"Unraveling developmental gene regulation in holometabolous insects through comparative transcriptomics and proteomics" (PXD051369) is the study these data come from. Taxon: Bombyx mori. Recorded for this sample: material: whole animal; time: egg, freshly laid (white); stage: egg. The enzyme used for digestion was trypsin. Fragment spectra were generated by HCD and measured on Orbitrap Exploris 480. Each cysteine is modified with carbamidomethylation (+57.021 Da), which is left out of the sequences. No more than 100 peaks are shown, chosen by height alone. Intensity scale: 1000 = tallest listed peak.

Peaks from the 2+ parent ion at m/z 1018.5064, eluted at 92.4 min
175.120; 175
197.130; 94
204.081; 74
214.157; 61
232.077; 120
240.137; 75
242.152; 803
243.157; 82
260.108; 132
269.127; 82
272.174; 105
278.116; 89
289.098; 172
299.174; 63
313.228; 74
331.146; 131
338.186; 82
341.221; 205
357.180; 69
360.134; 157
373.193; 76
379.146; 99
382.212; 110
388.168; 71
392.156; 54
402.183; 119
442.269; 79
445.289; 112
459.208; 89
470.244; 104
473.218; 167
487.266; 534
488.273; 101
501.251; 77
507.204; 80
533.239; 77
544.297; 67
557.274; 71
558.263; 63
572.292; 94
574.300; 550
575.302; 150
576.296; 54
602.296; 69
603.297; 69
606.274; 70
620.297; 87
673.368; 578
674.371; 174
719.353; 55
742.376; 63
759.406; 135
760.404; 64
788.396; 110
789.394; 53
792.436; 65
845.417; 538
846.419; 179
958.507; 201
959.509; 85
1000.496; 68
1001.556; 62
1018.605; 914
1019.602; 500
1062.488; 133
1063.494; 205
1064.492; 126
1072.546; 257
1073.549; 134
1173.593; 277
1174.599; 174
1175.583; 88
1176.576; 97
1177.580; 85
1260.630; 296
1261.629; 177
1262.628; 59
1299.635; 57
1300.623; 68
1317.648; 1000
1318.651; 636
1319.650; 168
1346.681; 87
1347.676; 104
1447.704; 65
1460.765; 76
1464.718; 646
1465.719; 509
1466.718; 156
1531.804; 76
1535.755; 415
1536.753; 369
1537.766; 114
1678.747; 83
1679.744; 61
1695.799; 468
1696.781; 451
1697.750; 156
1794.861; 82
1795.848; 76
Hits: {"GAIVCAFGSTNLGDVSPNTR": "99%"}
Intensity explained: 67%
Bond coverage: 15 of 19
Precursor neutral mass: 2034.998 Da
Order taken from the database: G1-I3, P17-T19
Fragment matches: 175.120 is y1, 204.081 is CA-CO internal, 214.157 is a3, 232.077 is CA internal, 242.152 is b3, 243.157 is b3 13C, 260.108 is VC internal, 313.228 is a4, 331.146 is VCA internal, 341.221 is b4, 373.193 is IVC internal, 379.146 is CAF internal, 470.244 is y4-NH3, 487.266 is y4, 488.273 is y4 13C, 501.251 is b5, 544.297 is a6, 557.274 is y5-NH3, 572.292 is b6, 574.300 is y5, 575.302 is y5 13C, 673.368 is y6, 674.371 is y6 13C, 719.353 is b7, 788.396 is y7, 789.394 is y7 13C, 845.417 is y8, 846.419 is y8 13C, 958.507 is y9, 959.509 is y9 13C, 1072.546 is y10, 1073.549 is y10 13C, 1173.593 is y11, 1174.599 is y11 13C, 1260.630 is y12, 1261.629 is y12 13C, 1262.628 is y12 13C2, 1299.635 is y13-H2O, 1300.623 is y13-NH3, 1317.648 is y13, 1318.651 is y13 13C, 1319.650 is y13 13C2, 1447.704 is y14-NH3, 1464.718 is y14, 1465.719 is y14 13C, 1466.718 is y14 13C2, 1535.755 is y15, 1536.753 is y15 13C, 1537.766 is y15 13C2, 1678.747 is y16-NH3, 1679.744 is y16-NH3 13C, 1695.799 is y16, 1794.861 is y17